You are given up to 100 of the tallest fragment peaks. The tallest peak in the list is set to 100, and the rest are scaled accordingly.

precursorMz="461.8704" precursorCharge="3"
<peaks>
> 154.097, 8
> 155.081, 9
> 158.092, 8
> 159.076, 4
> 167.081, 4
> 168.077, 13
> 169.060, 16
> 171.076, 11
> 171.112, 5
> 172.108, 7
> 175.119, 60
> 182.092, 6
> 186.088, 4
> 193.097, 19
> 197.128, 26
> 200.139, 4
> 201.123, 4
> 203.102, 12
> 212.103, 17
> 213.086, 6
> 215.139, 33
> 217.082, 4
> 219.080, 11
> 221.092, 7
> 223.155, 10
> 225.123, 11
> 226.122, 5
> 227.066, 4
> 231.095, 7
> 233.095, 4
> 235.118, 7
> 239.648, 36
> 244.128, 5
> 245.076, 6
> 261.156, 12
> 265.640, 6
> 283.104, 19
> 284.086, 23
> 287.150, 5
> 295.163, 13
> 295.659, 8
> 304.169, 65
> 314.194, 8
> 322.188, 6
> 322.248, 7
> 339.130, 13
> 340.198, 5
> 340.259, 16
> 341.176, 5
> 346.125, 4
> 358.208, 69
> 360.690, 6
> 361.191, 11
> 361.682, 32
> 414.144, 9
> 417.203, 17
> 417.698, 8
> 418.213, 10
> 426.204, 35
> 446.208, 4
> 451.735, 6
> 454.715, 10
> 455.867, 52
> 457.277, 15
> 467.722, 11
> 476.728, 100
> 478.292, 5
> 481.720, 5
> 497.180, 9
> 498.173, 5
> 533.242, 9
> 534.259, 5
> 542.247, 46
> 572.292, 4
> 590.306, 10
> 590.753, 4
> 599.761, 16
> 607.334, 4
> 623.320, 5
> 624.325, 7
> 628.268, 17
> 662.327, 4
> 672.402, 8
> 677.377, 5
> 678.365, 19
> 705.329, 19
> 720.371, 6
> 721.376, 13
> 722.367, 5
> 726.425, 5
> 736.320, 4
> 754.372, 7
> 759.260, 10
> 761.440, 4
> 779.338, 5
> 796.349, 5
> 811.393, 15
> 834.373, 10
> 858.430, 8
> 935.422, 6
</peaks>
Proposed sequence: QGDMTEDEFRR
How sure: 99%
Mods: none
Formula: C55H86N18O22S
Monoisotopic mass: 1382.5885 Da
Matched intensity: 55%
Backbone bonds with an ion: 9 of 10
Protein's organism: Ruegeria pomeroyi
Fragment ions: 158.092 is a2, 168.077 is b2-H2O, 169.060 is b2-NH3, 175.119 is y1, 186.088 is b2, 203.102 is int TE-CO, 213.086 is int TE-H2O, 217.082 is int ED-CO, 227.066 is int ED-H2O, 231.095 is int TE, 233.095 is int MT, 239.648 is y3^2, 245.076 is int ED, 283.104 is b3-H2O, 284.086 is b3-NH3, 295.163 is y4-H2O^2, 295.659 is y4-NH3^2, 304.169 is y4^2, 314.194 is y2-NH3, 346.125 is int TED, 361.682 is y5^2, 414.144 is b4-H2O, 426.204 is y6^2, 455.867 is prec-H2O^3, 467.722 is y7-H2O^2, 476.728 is y7^2, 478.292 is y3, 533.242 is y8-H2O^2, 542.247 is y8^2, 590.306 is y4-NH3, 590.753 is y9-H2O^2, 599.761 is y9^2, 607.334 is y4, 628.268 is y10^2, 705.329 is y5-NH3, 759.260 is b7-H2O, 834.373 is y6-NH3, 935.422 is y7-NH3

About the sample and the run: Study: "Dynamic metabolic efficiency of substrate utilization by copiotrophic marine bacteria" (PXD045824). Species listed for the study: Alteromonas macleodii and Ruegeria pomeroyi DSS-3. Experimental condition: strain: DSS-3; material: cells; medium: glucose + acetate. The proteins had been digested by trypsin. Run on Orbitrap Fusion.